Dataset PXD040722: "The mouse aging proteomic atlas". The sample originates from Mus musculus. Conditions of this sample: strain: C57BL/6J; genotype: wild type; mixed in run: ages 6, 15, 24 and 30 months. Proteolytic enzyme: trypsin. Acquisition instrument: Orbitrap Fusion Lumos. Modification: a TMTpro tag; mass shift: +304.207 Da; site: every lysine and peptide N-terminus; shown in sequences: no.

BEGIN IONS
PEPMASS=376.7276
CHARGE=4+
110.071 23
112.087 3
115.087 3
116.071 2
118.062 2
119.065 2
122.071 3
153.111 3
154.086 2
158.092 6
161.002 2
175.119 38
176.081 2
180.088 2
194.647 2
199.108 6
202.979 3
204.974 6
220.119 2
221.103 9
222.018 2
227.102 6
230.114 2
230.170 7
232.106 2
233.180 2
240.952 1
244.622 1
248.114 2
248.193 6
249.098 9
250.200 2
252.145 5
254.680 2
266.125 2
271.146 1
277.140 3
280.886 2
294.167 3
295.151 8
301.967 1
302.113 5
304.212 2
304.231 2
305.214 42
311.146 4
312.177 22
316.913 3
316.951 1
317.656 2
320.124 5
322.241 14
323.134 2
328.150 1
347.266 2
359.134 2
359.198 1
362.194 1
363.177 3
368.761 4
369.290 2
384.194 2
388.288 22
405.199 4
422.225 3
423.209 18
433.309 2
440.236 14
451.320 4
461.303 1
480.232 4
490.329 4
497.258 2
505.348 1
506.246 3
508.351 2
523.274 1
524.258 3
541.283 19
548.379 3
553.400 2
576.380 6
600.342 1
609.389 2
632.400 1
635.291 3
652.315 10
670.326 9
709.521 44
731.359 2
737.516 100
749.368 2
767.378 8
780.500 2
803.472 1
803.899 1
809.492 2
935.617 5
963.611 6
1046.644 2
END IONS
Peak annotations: 175.119 -> y1 +R | 312.177 -> y2 +H | 440.236 -> y3 +Q | 541.283 -> y4 +T | 271.146 -> y4^2 | 670.326 -> y5 +E | 767.378 -> y6 +P | 384.194 -> y6^2 | 737.516 -> b1 +K | 963.611 -> b3 +PE | 158.092 -> y1-NH3 | 294.167 -> y2-H2O | 295.151 -> y2-NH3 | 422.225 -> y3-H2O | 423.209 -> y3-NH3 | 523.274 -> y4-H2O | 524.258 -> y4-NH3 | 652.315 -> y5-H2O | 749.368 -> y6-H2O | 1046.644 -> b4-H2O | 709.521 -> a1 | 935.617 -> a3 | 199.108 -> internal-PE-CO | 227.102 -> internal-PE | 230.114 -> internal-TQ | 266.125 -> internal-QH | 328.150 -> internal-PET | 110.071 -> imm(H) | 112.087 -> imm(R-NH3) | 305.214 -> whole tag
Suggested sequence: KPETQHR (prob. 0.99)
Modifications: only the fixed ones
Chemical formula: C53[13C]14H112N16[15N]4O18
Theoretical neutral mass: 1502.8815 Da
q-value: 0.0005
Protein: SRSF protein kinase 1 (Srpk1, O70551)
Position in protein: 25-31
Species: Mus musculus
Observed mass: 1502.881 Da
Order taken from the database: none